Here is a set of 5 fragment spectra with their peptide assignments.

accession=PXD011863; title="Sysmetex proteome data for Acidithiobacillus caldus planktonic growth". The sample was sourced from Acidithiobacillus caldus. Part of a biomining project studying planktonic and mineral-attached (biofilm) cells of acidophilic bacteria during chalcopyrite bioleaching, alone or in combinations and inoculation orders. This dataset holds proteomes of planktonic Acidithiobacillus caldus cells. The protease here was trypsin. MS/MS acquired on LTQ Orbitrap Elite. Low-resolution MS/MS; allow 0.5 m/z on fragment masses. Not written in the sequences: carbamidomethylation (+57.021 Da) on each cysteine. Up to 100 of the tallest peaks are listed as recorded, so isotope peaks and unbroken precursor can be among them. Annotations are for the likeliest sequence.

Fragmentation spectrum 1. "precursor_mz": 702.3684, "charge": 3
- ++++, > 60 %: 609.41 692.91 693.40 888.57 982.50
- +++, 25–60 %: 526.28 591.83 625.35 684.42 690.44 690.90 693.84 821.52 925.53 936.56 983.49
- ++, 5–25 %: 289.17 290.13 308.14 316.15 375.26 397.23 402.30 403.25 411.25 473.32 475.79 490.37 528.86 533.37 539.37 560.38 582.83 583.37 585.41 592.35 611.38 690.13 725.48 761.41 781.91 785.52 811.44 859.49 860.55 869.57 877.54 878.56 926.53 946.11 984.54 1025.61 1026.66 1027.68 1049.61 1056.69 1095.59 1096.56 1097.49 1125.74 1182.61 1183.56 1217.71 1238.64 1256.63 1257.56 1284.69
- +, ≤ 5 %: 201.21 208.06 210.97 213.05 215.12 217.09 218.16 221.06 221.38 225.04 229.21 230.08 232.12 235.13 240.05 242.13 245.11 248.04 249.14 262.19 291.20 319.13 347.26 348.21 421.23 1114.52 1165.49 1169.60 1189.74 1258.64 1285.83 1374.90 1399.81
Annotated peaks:
m/z 262.19: y2 +SR
m/z 611.38: y5 +DSF
m/z 821.52: y7 +PL
m/z 411.25: y7^2
m/z 936.56: y8 +D
m/z 1049.61: y9 +L
m/z 1217.71: y11 +PA
m/z 609.41: y11^2
m/z 690.90: y12^2 +Y
m/z 725.48: b7
m/z 888.57: b8 +Y
m/z 1056.69: b10 +PA
m/z 528.86: b10^2
m/z 1169.60: b11 +L
m/z 585.41: b11^2
m/z 1284.69: b12 +D
m/z 245.11: y2-17
m/z 860.55: a8
m/z 1285.83: b12 M+1
Possible sequences:
1) QIAELGIYPALDPLDSFSR (confidence 90%)
Theoretical neutral mass: 2104.0841 Da

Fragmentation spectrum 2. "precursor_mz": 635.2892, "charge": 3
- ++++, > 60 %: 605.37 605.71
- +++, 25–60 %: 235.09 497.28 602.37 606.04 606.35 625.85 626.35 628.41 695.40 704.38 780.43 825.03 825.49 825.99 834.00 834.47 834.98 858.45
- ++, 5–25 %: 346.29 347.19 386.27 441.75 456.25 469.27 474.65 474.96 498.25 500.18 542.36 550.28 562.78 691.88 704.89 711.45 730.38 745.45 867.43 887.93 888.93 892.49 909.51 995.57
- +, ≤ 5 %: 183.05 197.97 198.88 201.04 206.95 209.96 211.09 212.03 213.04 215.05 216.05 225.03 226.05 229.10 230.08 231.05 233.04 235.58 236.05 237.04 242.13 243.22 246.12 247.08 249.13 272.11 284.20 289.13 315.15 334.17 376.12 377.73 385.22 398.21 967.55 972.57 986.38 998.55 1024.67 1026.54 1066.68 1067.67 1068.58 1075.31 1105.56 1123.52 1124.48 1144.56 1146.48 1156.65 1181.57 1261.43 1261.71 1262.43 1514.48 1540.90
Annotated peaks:
m/z 780.43: y8
m/z 909.51: y9 +E
m/z 704.38: y14^2
m/z 867.43: y16^2 +YY
m/z 334.17: b3 +VAY
m/z 497.28: b4 +Y
m/z 441.75: b8^2
m/z 995.57: b9 +L
m/z 562.78: b10^2 +E
m/z 691.88: b14^2
m/z 892.49: y9-17
m/z 695.40: y14-18^2
m/z 858.45: y16-18^2
m/z 625.85: b12-18^2
m/z 469.27: a4
Possible sequences:
1) VAYYPGCALEGSGGPYDK (confidence 90%)
Theoretical neutral mass: 1902.8458 Da

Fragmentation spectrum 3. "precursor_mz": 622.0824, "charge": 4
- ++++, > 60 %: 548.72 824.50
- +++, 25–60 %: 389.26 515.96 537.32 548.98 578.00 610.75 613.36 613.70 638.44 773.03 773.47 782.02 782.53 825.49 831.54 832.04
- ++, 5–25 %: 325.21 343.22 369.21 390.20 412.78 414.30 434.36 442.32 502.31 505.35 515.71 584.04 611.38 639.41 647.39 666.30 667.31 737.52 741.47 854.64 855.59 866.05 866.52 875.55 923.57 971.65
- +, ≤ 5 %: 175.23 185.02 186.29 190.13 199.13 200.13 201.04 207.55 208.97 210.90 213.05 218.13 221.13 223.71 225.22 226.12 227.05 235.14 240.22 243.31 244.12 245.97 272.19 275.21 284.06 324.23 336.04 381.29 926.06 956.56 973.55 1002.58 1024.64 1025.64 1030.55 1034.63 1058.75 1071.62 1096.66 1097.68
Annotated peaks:
m/z 275.21: y3 +GAK
m/z 537.32: y5 +FD
m/z 638.44: y6 +T
m/z 737.52: y7 +V
m/z 369.21: y7^2
m/z 824.50: y8 +S
m/z 412.78: y8^2
m/z 923.57: y9 +V
m/z 610.75: b11^2
m/z 667.31: b12^2 +I
m/z 782.02: b14^2 +QT
m/z 831.54: b15^2 +V
m/z 584.04: b16^3 +S
m/z 773.03: b14-18^2
m/z 866.05: b16-18^2
m/z 639.41: y6 M+1
m/z 825.49: y8 M+1
Possible sequences:
1) DKEGKPIPAHFIQTVSVTFDGAK (confidence 99%)
Theoretical neutral mass: 2484.3013 Da

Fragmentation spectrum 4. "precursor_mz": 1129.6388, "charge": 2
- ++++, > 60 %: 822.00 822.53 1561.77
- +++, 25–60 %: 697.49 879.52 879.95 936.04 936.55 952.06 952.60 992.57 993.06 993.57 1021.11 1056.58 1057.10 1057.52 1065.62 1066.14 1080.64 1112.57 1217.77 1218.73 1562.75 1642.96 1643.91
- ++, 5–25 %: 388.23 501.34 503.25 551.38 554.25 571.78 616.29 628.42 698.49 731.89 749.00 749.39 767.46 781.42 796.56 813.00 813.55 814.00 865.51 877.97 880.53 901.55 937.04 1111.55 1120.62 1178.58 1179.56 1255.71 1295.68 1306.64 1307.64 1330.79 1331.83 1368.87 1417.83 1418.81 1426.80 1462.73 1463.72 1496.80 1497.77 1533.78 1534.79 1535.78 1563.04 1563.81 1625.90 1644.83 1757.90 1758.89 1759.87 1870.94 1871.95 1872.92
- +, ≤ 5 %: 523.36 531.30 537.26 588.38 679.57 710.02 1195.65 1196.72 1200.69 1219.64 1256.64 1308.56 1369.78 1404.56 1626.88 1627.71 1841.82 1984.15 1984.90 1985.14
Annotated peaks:
m/z 388.23: y4
m/z 501.34: y5 +I
m/z 697.49: y7 +PV
m/z 796.56: y8 +V
m/z 952.60: y9 +R
m/z 1080.64: y10 +Q
m/z 1217.77: y11 +H
m/z 1330.79: y12 +L
m/z 1417.83: y13 +S
m/z 1642.96: y15 +PQ
m/z 822.00: y15^2
m/z 952.06: y17^2 +ME
m/z 616.29: b5
m/z 1178.58: b10
m/z 1306.64: b11 +Q
m/z 1462.73: b12 +R
m/z 731.89: b12^2
m/z 1561.77: b13 +V
m/z 781.42: b13^2
m/z 1757.90: b15 +PV
m/z 879.52: b15^2
m/z 1870.94: b16 +I
m/z 936.04: b16^2
m/z 1984.15: b17 +L
m/z 992.57: b17^2
m/z 1021.11: b18^2 +G
m/z 1056.58: b19^2 +A
m/z 679.57: y7-18
m/z 1200.69: y11-17
m/z 1625.90: y15-17
m/z 813.00: y15-18^2
m/z 588.38: a5
m/z 1533.78: a13
m/z 1120.62: prec-18^2
m/z 698.49: y7 M+1
m/z 1179.56: b10 M+1
m/z 1218.73: y11 M+1
m/z 1307.64: b11 M+1
m/z 1331.83: y12 M+1
m/z 1463.72: b12 M+1
m/z 1562.75: b13 M+1
m/z 1626.88: y15-17 M+1
m/z 1643.91: y15 M+1
m/z 1758.89: b15 M+1
m/z 1871.95: b16 M+1
Possible sequences:
1) ILEMEPQSLHQRVPVILGAK (confidence 99%)
Theoretical neutral mass: 2257.2617 Da

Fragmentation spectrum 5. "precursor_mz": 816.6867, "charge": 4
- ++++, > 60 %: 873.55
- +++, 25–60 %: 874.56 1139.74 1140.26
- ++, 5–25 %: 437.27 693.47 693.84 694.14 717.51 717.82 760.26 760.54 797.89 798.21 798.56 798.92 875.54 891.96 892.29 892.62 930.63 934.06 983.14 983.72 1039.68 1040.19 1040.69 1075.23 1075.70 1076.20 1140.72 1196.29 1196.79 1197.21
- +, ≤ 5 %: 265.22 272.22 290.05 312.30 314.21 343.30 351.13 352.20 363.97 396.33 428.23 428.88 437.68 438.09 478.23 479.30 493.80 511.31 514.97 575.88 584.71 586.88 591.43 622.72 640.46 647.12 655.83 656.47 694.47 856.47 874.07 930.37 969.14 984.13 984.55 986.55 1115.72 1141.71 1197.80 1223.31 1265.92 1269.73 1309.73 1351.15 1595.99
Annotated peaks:
m/z 478.23: y4
m/z 591.43: y5 +I
m/z 873.55: y8 +PNA
m/z 437.27: y8^2
m/z 986.55: y9 +L
m/z 493.80: y9^2
m/z 1115.72: y10 +E
m/z 891.96: y16^2
m/z 797.89: b15^2
m/z 983.14: b18^2 +RDV
m/z 1039.68: b19^2 +L
m/z 1075.23: b20^2 +A
m/z 1139.74: b21^2 +E
m/z 1196.29: b22^2 +L
m/z 856.47: y8-17
Possible sequences:
1) VGDAALQVQNLLQMLRDVLAELPNAIDTDK (confidence 90%)
Theoretical neutral mass: 3262.7231 Da